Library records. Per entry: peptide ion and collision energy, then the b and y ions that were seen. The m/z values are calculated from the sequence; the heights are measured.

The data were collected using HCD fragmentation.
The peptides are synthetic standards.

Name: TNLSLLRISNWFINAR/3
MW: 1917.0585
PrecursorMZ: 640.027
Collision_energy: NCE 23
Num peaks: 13
216.098 313 b2
329.182 150 b3
473.283 140 y4
504.257 146 y8(2+)
620.352 162 y5
638.849 80 y10(2+)
649.864 76 b11(2+)
695.391 223 y11(2+)
751.933 187 y12(2+)
795.449 999 y13(2+)
806.431 70 y6
851.991 733 y14(2+)
909.013 54 y15(2+)

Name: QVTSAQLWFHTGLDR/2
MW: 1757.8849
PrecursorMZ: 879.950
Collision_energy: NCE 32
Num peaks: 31
175.119 313 y1
228.134 293 b2
290.146 50 y2
329.182 124 b3
403.230 33 y3
416.214 37 b4
423.217 25 y7(2+)
460.251 223 y4
487.251 121 b5
516.257 45 y8(2+)
561.299 404 y5
572.799 35 y9(2+)
615.310 83 b6
636.828 25 y10(2+)
672.346 97 y11(2+)
698.358 602 y6
715.862 70 y12(2+)
728.394 58 b7
766.386 197 y13(2+)
815.920 47 y14(2+)
845.426 832 y7
914.473 36 b8
1031.506 999 y8
1144.590 554 y9
1198.600 38 b10
1272.648 422 y10
1299.648 22 b11
1343.686 244 y11
1430.718 271 y12
1531.765 532 y13
1630.834 23 y14

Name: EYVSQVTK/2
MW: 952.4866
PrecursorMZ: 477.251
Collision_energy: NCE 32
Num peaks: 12
147.113 111 y1
248.160 291 y2
281.663 6 y5(2+)
293.113 90 b2
331.198 39 y6(2+)
347.229 181 y3
392.182 9 b3
412.729 5 y7(2+)
475.287 110 y4
562.320 999 y5
661.388 446 y6
824.451 26 y7

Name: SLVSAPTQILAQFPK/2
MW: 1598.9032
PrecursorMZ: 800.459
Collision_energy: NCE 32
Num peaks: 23
147.113 24 y1
201.123 706 b2
244.166 218 y2
300.192 173 b3
387.224 65 b4
391.234 146 y3
458.261 45 b5
472.782 7 y8(2+)
519.293 98 y4
523.306 6 y9(2+)
571.832 239 y10(2+)
590.330 222 y5
607.351 72 y11(2+)
703.414 226 y6
816.498 149 y7
897.504 7 b9
944.556 97 y8
1010.588 6 b10
1045.604 97 y9
1142.657 999 y10
1213.694 147 y11
1300.726 330 y12
1399.794 57 y13

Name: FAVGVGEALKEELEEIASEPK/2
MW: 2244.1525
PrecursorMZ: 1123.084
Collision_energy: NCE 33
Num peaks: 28
147.113 124 y1
219.113 197 b2
244.166 999 y2
318.181 67 b3
373.208 65 y3
375.203 308 b4
460.240 166 y4
474.271 98 b5
531.277 231 y5
644.361 87 y6
660.335 63 b7
731.372 140 b8
773.404 89 y7
801.406 94 b15(2+)
844.456 61 b9
886.452 72 y16(2+)
902.447 87 y8
935.986 57 y17(2+)
964.497 114 y18(2+)
1014.031 127 y19(2+)
1015.531 69 y9
1144.573 96 y10
1273.616 194 y11
1343.721 66 b13
1401.711 194 y12
1514.795 73 y13
1585.832 92 y14
1771.896 102 y16

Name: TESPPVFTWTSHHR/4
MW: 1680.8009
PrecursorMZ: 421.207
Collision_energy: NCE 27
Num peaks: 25
175.119 175 y1
225.122 11 y3(2+)
231.098 100 b2
268.638 34 y4(2+)
308.819 34 y7(3+)
312.178 133 y2
318.130 74 b3
319.162 84 y5(2+)
357.842 16 y8(3+)
412.202 501 y6(2+)
415.182 349 b4
423.216 12 y10(3+)
449.237 111 y3
455.567 50 y11(3+)
462.725 562 y7(2+)
512.235 542 b5
536.260 999 y8(2+)
536.269 999 y4
585.794 80 y9(2+)
611.304 208 b6
634.320 88 y10(2+)
637.316 527 y5
758.372 19 b7
823.396 255 y6
924.443 53 y7

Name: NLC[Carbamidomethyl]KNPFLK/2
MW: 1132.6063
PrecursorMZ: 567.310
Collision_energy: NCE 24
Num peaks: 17
147.113 282 y1
228.134 306 b2
260.197 188 y2
388.165 146 b3
407.265 22 y3
437.716 27 b7(2+)
453.747 414 y7(2+)
494.258 40 b8(2+)
504.318 228 y4
510.289 376 y8(2+)
516.260 32 b4
618.361 259 y5
630.303 147 b5
746.456 293 y6
874.424 199 b7
906.487 999 y7
987.508 274 b8

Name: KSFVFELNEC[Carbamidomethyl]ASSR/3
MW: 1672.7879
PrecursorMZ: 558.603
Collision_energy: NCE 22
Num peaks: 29
175.119 21 y1
210.614 14 y4(2+)
216.134 12 b2
262.151 143 y2
290.629 195 y5(2+)
305.173 13 b5(2+)
349.183 649 y3
355.150 119 y6(2+)
363.203 49 b3
369.695 81 b6(2+)
412.172 211 y7(2+)
420.220 999 y4
426.237 54 b7(2+)
462.271 382 b4
468.714 147 y8(2+)
483.258 61 b8(2+)
533.235 57 y9(2+)
547.779 339 b9(2+)
580.251 918 y5
606.769 140 y10(2+)
609.340 287 b5
627.795 41 b10(2+)
709.293 494 y6
738.382 786 b6
823.336 400 y7
851.466 526 b7
936.420 59 y8
965.509 275 b8
1094.552 158 b9

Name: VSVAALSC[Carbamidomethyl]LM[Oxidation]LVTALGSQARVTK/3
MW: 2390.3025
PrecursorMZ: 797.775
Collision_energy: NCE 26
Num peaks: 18
147.113 59 y1
187.108 254 b2
286.176 152 b3
357.213 123 b4
428.250 157 b5
541.334 62 b6
802.464 69 y15(2+)
846.479 84 y8
882.479 202 y16(2+)
901.481 54 b9
925.995 999 y17(2+)
959.563 51 y9
982.537 609 y18(2+)
1018.056 493 y19(2+)
1023.048 55 b20(2+)
1053.574 426 y20(2+)
1103.108 87 y21(2+)
1131.648 128 y11